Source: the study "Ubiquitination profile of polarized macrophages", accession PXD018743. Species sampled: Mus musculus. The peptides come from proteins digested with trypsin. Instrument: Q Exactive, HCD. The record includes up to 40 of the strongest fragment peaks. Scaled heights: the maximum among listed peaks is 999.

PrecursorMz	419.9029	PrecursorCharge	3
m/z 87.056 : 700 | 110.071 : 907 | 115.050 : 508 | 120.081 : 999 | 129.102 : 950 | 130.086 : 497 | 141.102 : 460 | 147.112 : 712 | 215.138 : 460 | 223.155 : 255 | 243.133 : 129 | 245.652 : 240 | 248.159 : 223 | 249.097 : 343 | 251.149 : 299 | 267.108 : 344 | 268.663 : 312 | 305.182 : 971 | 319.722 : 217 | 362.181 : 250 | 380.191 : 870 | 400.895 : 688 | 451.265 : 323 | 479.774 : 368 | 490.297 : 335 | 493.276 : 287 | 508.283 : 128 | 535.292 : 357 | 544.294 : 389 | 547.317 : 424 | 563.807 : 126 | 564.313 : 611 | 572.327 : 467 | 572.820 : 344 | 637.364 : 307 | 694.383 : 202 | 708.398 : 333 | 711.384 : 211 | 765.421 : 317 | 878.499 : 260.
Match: LEHLAFK[GG]GTK (almost certain)
Mods: a diglycine remnant of ubiquitin on K7 | Chemical formula: C57H92N16O16 | Calculated monoisotopic mass: 1256.6877 Da | Error: -0.7 ppm | Explained intensity: 63% | Observed mass: 1256.687 Da | Order not shown by the fragments: L1-E2
Peak assignments:
  110.071 H immonium
  120.081 F immonium
  129.102 y1-H2O
  130.086 y1-NH3
  147.112 y1
  215.138 a2
  223.155 internal-HL-CO
  243.133 b2
  248.159 y2
  249.097 internal-EH-H2O
  251.149 internal-HL
  267.108 internal-EH
  305.182 y3
  362.181 b3-H2O
  380.191 b3
  493.276 b4
  508.283 y8^2
  547.317 y4
  563.807 y9-H2O^2
  564.313 b5
  694.383 y5
  711.384 b6
  765.421 y6
  878.499 y7